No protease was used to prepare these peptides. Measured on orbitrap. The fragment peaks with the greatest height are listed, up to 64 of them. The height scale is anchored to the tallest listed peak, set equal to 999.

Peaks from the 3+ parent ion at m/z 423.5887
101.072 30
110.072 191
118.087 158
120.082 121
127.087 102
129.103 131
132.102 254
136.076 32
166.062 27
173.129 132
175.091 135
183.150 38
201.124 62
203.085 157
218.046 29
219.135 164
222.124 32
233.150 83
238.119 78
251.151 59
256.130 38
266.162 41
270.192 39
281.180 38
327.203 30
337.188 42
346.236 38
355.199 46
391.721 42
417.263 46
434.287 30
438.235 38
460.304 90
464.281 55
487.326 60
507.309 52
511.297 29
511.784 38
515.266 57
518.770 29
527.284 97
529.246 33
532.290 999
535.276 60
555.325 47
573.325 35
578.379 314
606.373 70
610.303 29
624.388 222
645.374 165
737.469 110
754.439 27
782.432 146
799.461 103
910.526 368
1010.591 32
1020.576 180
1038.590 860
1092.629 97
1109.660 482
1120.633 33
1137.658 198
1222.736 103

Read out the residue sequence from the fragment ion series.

For the precursor at m/z 423.5887 in charge state 3+, the neutral mass is 1267.744 Da.

y ions in order from the C-terminus, measured from water plus a proton (19.018):
y1 132.102: +113.084 = L/I
y? 487.326: +355.224 = residues not identified by this step
y? 624.388: +137.062 = H
y? 737.469: +113.081 = L/I
Intact peptide (MH+) less the final y ion: 531.28 = residues not identified by this step

b-ion series, N-terminus onward, starting at 1.007 (a proton):
b2 270.192: +269.185 = a gap, perhaps L/I + R
b3 417.263: +147.071 = F
b4 532.290: +115.027 = D
b5 645.374: +113.084 = L/I
b6 782.432: +137.058 = H
b7 910.526: +128.094 = K
b8 1038.590: +128.064 = Q
b9 1137.658: +99.068 = V
Last b ion to whole peptide (MH+, less water): 113.08 = L/I

These steps get as far as <269.185>FDLHKQVL, leaving the gaps open. L = Leu or Ile.

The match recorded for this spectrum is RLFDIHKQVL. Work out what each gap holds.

The gap of 269.185 is RL, calculated 269.185.
Total: 1267.740 Da calculated, 1267.744 Da from the precursor.

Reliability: near certain, 99%
Identified fragments: Imm-Q 101.072 | Imm-H 110.072 | Imm-F 120.082 | b2-NH3^2 127.087 | y1 132.102 | internal IH 251.151 | internal HK 266.162 | b2 270.192 | b6^2 391.721 | b3 417.263 | y4 487.326 | internal IHKQ 507.309 | b4-NH3 515.266 | b4 532.290 | y5 624.388 | b5 645.374 | y6 737.469 | a6 754.439 | b6 782.432 | b7 910.526 | a8 1010.591 | b8-H2O 1020.576 | b8 1038.590 | a9 1109.660 | b9-NH3 1120.633 | b9 1137.658